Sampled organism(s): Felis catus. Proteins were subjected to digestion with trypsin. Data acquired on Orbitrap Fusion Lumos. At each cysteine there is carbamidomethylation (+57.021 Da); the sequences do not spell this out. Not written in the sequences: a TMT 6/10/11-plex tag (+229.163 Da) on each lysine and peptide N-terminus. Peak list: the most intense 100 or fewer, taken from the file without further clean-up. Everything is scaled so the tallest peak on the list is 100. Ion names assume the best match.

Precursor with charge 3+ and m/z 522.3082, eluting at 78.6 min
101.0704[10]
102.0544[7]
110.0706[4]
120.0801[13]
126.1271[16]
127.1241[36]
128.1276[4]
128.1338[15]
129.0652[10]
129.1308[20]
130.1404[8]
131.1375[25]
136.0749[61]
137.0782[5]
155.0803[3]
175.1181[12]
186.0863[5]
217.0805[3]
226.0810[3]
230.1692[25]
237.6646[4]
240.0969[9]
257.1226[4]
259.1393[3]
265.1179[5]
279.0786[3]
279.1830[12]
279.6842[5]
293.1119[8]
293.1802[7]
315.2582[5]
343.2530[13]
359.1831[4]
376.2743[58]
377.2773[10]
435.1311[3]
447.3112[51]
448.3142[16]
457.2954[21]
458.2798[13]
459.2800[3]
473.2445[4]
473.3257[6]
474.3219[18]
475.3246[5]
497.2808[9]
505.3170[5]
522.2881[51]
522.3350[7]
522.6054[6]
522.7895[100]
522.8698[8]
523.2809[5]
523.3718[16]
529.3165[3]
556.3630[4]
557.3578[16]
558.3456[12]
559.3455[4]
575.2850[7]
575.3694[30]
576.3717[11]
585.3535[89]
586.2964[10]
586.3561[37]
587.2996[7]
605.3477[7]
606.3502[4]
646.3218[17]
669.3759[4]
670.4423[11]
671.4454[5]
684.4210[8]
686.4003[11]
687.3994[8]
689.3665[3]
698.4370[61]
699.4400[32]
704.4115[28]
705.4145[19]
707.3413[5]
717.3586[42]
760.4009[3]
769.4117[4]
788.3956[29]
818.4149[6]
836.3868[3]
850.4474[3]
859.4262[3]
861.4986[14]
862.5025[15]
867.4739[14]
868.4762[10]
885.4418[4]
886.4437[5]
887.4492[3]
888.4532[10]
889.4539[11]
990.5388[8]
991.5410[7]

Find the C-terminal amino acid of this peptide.
The residue is lysine (K).

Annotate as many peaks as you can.
585.3535 -> b3; 698.4370 -> b4; 136.0749 -> Imm-Y; 376.2743 -> y1; 447.3112 -> y2; 586.3561 -> b3 isotope; 127.1241 -> tag reporter; 699.4400 -> b4 isotope; 575.3694 -> y3; 704.4115 -> y4; 131.1375 -> tag reporter; 230.1692 -> tag ion; 457.2954 -> b2; 129.1308 -> tag reporter; 705.4145 -> y4 isotope; 448.3142 -> y2 isotope; 126.1271 -> tag reporter; 557.3578 -> a3; 128.1338 -> tag reporter; 862.5025 -> b5 isotope; 867.4739 -> y5; 861.4986 -> b5; 343.2530 -> b1; 558.3456 -> y3-NH3; 686.4003 -> y4-H2O; 576.3717 -> y3 isotope; 670.4423 -> a4; 377.2773 -> y1 isotope; 868.4762 -> y5 isotope; 101.0704 -> Imm-Q; 293.1119 -> int YE; 687.3994 -> y4-H2O isotope; 990.5388 -> b6; 130.1404 -> tag reporter; 991.5410 -> b6 isotope; 102.0544 -> Imm-E; 671.4454 -> a4 isotope; 265.1179 -> int YE-CO; 137.0782 -> Imm-Y isotope; 315.2582 -> a1; 559.3455 -> y3-NH3 isotope; 128.1276 -> tag reporter; 850.4474 -> y5-NH3

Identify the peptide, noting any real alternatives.
  INQLYEQAK - near certain

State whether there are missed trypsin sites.
No missed sites.